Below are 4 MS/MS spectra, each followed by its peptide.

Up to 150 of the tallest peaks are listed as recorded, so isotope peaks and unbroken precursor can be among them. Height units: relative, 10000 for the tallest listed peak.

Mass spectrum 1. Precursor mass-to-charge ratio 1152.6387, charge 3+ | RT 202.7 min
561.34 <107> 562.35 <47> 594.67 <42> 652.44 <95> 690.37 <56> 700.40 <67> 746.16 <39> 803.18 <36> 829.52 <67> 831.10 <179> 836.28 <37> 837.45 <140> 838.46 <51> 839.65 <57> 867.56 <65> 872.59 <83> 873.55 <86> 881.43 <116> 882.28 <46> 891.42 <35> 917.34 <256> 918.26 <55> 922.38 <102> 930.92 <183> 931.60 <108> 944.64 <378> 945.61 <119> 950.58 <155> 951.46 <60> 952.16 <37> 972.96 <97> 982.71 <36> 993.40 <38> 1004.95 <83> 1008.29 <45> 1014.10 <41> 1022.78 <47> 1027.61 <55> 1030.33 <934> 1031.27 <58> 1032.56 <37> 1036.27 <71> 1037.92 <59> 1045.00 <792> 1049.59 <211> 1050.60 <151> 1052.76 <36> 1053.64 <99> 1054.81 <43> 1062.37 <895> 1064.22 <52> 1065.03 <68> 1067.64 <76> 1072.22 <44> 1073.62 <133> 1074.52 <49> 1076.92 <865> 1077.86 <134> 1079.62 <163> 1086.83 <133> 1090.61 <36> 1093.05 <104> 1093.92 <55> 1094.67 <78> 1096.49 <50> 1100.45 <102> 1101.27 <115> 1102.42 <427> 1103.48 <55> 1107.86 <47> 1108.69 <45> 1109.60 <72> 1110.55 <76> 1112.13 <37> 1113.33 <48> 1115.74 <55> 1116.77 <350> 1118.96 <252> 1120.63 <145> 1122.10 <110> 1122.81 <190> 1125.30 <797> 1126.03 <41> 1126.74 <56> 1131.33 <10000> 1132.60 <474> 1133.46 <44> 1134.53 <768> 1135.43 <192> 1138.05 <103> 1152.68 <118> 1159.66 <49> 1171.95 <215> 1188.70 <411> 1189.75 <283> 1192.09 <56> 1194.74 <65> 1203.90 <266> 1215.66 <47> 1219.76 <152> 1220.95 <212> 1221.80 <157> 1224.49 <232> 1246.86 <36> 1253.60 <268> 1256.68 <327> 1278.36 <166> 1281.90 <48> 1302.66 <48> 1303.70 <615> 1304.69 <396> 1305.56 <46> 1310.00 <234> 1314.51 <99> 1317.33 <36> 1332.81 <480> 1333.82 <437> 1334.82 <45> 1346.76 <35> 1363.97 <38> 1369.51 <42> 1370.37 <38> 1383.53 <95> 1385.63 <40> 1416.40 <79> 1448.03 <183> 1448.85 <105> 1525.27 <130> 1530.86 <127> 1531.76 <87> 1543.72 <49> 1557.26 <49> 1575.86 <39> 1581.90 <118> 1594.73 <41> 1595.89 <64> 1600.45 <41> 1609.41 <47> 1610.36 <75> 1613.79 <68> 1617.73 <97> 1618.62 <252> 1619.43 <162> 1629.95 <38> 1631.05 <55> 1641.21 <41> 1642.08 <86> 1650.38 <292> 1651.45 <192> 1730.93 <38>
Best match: [TMT6plex]-IK[TMT6plex]EDEDDK[TMT6plex]TVM[Oxidation]DLAVVLFETATLR as its M+1 isotope
Est. probability: 0.99
Assignments: 1062.37 is b12++; 1076.92 is y17++; 1125.30 is y18-H2O++; 1134.53 is y18++; 1303.70 is b7+; 1332.81 is y12+; 1333.82 is y12+ isotope; 1188.70 is b6+; 1304.69 is b7+ isotope; 944.64 is b4+; 1189.75 is b6+ isotope; 1253.60 is b16++; 1203.90 is b15++; 1118.96 is b13++; 1310.00 is b17++; 1049.59 is y9+; 1050.60 is y9+ isotope; 945.61 is b4+ isotope

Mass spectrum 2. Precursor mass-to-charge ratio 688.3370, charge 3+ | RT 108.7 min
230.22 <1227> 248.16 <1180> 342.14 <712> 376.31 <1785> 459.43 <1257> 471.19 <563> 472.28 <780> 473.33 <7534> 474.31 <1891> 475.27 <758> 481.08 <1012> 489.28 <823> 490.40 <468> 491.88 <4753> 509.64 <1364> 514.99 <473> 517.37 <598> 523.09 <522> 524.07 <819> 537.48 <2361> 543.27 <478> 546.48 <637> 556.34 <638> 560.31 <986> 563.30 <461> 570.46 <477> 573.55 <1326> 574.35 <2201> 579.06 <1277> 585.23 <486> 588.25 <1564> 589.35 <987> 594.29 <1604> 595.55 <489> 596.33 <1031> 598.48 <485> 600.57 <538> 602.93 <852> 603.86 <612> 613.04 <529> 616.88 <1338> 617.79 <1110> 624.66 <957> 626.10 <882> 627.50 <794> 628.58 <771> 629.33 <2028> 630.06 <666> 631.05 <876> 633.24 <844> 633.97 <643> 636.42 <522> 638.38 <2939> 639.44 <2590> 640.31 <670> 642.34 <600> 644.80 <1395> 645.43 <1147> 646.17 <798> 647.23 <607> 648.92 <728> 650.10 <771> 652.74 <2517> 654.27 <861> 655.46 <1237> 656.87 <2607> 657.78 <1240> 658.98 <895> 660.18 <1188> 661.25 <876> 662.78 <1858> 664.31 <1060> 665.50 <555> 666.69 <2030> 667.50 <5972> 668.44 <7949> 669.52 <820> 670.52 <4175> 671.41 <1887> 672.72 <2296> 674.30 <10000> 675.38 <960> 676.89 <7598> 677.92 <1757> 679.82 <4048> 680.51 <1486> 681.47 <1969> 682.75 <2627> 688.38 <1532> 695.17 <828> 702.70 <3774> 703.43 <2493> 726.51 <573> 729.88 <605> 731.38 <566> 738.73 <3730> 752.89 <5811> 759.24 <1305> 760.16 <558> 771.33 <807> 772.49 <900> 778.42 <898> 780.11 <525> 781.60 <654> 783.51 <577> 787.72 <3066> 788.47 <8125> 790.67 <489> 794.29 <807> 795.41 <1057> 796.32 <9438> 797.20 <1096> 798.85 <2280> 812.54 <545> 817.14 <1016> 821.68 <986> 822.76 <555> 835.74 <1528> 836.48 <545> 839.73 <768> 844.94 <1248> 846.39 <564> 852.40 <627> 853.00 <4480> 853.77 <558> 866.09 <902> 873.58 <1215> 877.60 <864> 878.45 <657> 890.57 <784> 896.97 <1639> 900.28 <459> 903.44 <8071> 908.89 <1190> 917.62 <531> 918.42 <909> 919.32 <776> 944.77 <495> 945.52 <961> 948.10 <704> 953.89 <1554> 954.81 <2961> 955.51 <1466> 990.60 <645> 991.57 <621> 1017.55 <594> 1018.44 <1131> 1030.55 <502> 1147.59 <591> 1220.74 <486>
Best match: HFHYWFVESQNDPK[TMT6plex]
Est. probability: 0.99
Assignments: 796.32 is b12++; 473.33 is y2+; 702.70 is y4+; 738.73 is b11++; 681.47 is b10++; 474.31 is y2+ isotope; 376.31 is y1+; 588.25 is y3+; 573.55 is y8++; 821.68 is y11++; 918.42 is b6+; 524.07 is y7++; 771.33 is b5+; 1017.55 is b7+; 917.62 is y6+; 585.23 is b4+

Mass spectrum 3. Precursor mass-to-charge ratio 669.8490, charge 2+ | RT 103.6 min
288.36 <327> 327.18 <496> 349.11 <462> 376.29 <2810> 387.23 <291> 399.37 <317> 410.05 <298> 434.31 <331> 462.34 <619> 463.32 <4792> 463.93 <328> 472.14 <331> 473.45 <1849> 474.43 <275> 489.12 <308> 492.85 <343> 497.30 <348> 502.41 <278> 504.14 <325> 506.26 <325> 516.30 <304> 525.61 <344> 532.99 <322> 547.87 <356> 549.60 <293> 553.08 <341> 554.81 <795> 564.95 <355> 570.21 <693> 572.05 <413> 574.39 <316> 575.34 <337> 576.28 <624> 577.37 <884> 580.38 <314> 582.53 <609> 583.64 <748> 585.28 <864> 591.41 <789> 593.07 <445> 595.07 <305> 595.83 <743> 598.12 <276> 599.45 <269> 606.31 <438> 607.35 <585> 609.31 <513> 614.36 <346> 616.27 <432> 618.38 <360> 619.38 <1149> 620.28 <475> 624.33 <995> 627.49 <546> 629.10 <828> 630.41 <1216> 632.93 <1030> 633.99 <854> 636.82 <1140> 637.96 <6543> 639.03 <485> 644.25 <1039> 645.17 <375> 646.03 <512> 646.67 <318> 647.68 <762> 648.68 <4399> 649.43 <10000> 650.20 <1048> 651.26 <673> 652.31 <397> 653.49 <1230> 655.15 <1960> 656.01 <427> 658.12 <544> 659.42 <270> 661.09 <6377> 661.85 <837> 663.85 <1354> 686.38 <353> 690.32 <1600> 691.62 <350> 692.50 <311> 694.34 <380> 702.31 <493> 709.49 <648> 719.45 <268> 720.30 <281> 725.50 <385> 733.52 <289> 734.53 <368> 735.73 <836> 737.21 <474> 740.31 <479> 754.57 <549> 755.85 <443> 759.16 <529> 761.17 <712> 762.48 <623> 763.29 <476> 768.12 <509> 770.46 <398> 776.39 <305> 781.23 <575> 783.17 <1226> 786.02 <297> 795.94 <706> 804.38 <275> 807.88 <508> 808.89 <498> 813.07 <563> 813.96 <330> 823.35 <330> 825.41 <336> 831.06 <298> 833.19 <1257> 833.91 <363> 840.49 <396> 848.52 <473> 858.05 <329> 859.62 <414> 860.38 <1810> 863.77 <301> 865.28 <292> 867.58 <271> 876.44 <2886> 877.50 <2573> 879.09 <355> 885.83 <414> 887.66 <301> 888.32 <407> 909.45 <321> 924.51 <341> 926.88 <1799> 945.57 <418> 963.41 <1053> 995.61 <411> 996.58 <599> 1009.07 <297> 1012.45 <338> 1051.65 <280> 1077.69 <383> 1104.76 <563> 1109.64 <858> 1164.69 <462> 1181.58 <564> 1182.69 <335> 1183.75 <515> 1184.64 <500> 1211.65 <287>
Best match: SM[Oxidation]NIDLWSK[TMT6plex]
Est. probability: 0.99
Assignments: 649.43 is y3+; 661.09 is p-H2O++; 463.32 is y2+; 876.44 is b7+; 376.29 is y1+; 877.50 is y5+; 690.32 is b6+; 963.41 is b8+; 577.37 is b5+; 762.48 is y4+; 349.11 is b3+

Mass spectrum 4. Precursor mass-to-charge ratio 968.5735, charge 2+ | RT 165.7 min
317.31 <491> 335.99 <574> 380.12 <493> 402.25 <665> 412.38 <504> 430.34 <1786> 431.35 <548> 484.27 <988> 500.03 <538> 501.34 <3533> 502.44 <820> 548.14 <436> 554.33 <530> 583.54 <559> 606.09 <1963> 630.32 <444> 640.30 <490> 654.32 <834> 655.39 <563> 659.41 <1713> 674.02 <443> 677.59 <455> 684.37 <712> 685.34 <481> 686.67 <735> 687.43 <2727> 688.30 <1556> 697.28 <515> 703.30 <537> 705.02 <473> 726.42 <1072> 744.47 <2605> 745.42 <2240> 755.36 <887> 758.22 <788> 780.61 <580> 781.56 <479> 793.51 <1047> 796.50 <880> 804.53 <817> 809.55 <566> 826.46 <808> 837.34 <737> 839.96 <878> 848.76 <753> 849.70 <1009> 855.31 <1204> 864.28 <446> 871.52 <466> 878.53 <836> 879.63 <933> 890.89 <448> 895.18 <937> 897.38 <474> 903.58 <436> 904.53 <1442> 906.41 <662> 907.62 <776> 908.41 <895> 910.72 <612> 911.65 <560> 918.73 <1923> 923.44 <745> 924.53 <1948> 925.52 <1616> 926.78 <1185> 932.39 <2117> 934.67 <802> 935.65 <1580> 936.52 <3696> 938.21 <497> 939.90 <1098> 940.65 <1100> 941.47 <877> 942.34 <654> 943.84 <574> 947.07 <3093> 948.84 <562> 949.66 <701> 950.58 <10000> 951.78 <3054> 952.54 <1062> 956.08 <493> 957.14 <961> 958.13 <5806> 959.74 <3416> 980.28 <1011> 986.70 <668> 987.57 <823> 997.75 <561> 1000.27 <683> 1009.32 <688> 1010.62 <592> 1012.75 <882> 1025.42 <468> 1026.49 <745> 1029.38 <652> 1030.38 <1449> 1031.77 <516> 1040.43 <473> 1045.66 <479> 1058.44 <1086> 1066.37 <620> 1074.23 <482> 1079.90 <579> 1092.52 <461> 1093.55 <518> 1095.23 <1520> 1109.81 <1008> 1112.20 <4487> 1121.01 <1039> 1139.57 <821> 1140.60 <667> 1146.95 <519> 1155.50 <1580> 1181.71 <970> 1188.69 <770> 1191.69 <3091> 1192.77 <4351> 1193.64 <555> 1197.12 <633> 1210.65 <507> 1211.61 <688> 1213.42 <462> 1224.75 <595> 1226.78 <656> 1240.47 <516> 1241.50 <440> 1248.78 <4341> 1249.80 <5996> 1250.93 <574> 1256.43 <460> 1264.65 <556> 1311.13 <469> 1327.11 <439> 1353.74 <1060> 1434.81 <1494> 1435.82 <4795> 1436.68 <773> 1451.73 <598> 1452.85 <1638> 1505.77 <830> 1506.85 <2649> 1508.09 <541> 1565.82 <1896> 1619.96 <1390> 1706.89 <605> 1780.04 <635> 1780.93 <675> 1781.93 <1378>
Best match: [TMT6plex]-SLAWGPGLQ[Deamidated]AAAVLPVR
Est. probability: 0.85
Next best: [TMT6plex]-SLAWGPGLQAAAVLPVR as its M+1 isotope (0.05)
Assignments for the leading candidate: 1249.80 is y13+; 1435.82 is y14+; 1192.77 is y12+; 501.34 is b3+; 959.74 is p-H2O++; 687.43 is b4+; 1506.85 is y15+; 744.47 is b5+; 1565.82 is b14+; 430.34 is b2+; 659.41 is a4+; 1452.85 is b13+; 688.30 is b4+ isotope; 1434.81 is b13-H2O+; 1619.96 is y16+; 726.42 is b5-H2O+; 1353.74 is b12+; 484.27 is y4+; 796.50 is y8+; 654.32 is y6+; 502.44 is b3+ isotope; 1436.68 is y14+ isotope; 1211.61 is b10+; 402.25 is a2+; 1250.93 is y13+ isotope; 583.54 is y5+; 1264.65 is b11-H2O+; 431.35 is b2+ isotope; 412.38 is b2-H2O+; 317.31 is b1+

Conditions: Organism(s): Mus musculus. A biotinylated, photoreactive chemoproteomics probe mimicking the osteogenic oxysterol 20(S)-hydroxycholesterol was used to map its protein interactors in membranes of living mouse fibroblasts. Probe pulldowns with competition by 20(S)-hydroxycholesterol and related sterols were quantified by TMT multiplexing or label-free analysis. The protease used was trypsin. Fragmentation was carried out by CID. Fragment tolerance: 0.5 m/z.